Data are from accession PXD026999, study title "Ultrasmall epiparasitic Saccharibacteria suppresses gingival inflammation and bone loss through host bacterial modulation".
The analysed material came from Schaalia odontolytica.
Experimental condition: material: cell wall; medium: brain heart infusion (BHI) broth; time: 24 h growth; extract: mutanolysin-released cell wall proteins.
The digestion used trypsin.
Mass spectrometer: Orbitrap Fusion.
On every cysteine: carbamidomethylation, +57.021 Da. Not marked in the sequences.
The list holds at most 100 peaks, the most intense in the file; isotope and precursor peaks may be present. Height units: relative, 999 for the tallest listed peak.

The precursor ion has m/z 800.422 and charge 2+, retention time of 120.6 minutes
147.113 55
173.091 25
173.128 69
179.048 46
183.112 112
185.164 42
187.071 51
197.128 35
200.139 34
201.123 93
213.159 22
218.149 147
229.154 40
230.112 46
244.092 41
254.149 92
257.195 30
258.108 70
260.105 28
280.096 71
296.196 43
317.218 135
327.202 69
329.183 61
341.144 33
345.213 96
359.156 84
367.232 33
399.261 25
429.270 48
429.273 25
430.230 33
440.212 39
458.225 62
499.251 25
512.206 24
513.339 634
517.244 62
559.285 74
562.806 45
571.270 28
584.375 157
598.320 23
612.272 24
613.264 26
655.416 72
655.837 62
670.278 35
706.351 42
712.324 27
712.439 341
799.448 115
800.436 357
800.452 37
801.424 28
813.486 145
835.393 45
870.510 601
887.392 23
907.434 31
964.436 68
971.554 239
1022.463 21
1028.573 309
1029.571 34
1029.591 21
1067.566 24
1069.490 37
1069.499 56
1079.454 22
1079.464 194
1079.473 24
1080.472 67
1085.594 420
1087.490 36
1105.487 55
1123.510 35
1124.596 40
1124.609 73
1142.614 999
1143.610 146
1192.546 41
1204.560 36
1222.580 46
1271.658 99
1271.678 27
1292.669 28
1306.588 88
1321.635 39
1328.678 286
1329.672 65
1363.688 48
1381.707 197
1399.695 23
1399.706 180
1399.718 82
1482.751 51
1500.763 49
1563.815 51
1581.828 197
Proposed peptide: VTAGEGGGTGTGAAPVVAK (0.99)
Molecular formula: C67H114N20O25 | Calculated monoisotopic mass: 1598.8264 Da | Share of listed intensity explained: 68% | Backbone bonds with an ion: 17 of 18 | From protein: Cell division protein FtsZ (ftsZ, A0A0V8RRM9) | Termini: one end was not made by the enzyme
Marked peaks: 147.113 [y1] | 173.091 [internal TA] | 173.128 [a2] | 183.112 [b2-H2O] | 187.071 [internal GE] | 197.128 [internal PV] | 200.139 [y2-H2O] | 201.123 [b2] | 218.149 [y2] | 230.112 [internal TAG] | 244.092 [internal GEG] | 254.149 [b3-H2O] | 258.108 [internal AGE] | 296.196 [internal PVV] | 317.218 [y3] | 329.183 [b4] | 359.156 [internal TAGE] | 367.232 [internal APVV] | 399.261 [y4-NH3] | 430.230 [a5] | 440.212 [b5-H2O] | 458.225 [b5] | 513.339 [y5] | 562.806 [y14-H2O^2+] | 584.375 [y6] | 655.416 [y7] | 655.837 [y16-H2O^2+] | 712.324 [b9-H2O] | 712.439 [y8] | 813.486 [y9] | 870.510 [y10] | 971.554 [y11] | 1028.573 [y12] | 1029.571 [y12 isotope] | 1069.490 [b14-H2O] | 1085.594 [y13] | 1124.609 [y14-H2O] | 1142.614 [y14] | 1143.610 [y14 isotope] | 1271.658 [y15] | 1328.678 [y16] | 1329.672 [y16 isotope] | 1381.707 [y17-H2O] | 1399.718 [y17] | 1482.751 [y18-H2O] | 1500.763 [y18]